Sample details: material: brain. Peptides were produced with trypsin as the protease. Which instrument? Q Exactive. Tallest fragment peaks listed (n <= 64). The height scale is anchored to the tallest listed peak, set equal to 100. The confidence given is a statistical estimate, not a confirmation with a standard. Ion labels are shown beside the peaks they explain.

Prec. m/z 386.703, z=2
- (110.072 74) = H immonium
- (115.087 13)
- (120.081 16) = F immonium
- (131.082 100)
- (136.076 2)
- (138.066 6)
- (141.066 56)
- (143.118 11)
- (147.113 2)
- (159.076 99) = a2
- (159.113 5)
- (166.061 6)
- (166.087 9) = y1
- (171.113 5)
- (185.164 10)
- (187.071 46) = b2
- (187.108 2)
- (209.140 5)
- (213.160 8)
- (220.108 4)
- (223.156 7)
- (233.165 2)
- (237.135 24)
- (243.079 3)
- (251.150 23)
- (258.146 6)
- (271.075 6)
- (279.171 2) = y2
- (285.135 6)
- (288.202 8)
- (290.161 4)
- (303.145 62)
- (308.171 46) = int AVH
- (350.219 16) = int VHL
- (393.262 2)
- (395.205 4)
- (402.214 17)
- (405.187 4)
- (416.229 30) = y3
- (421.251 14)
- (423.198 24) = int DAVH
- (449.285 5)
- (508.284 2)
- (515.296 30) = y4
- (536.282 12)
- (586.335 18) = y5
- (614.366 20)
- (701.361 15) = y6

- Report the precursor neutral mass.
  By the relation M = (m/z − 1.00728) × 2, M is 771.391 Da.

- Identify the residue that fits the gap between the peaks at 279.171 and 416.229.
  The spacing comes out at 137.058. That corresponds to histidine (H), residue mass 137.059.

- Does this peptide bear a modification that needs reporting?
  No modification to report.

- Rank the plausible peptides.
  1. ADAVHLF [near certain, 99%]